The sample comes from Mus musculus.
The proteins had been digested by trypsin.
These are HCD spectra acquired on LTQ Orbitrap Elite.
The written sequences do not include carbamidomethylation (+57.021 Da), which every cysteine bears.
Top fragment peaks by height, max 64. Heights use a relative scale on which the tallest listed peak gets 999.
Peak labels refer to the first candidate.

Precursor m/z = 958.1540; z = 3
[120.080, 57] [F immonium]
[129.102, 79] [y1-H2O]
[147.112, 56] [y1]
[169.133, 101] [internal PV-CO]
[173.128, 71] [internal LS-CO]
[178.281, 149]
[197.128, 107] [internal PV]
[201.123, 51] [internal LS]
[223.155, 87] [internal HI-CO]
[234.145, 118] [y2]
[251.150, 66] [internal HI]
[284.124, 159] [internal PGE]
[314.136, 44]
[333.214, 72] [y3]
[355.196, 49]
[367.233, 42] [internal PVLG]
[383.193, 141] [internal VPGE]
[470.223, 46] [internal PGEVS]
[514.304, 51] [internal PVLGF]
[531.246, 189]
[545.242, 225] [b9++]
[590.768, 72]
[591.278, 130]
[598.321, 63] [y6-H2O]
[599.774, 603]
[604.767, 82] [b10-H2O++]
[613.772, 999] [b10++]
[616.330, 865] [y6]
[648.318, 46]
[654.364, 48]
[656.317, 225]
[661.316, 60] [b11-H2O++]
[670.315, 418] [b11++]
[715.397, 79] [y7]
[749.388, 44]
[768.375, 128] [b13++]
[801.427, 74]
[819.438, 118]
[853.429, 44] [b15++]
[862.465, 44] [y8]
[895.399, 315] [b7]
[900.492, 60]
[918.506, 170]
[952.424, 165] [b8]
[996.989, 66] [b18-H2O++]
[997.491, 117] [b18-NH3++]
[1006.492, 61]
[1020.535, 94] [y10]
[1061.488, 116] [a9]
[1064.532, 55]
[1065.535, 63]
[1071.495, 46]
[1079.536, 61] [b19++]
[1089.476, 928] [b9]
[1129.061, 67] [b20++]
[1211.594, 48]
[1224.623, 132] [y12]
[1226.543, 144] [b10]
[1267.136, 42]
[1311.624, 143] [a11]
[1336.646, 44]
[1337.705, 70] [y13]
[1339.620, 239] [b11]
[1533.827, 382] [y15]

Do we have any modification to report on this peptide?
No modifications to list.

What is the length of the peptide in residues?
Residues: 26.

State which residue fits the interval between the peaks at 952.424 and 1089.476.
A gap of 137.052 fits histidine (H), residue mass 137.059.

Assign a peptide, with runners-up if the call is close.
#1 RYMELSDGHHIPVLGFGTFVPGEVSK [0.99]

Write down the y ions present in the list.
y1, y2, y3, y6, y7, y8, y10, y12, y13 and y15.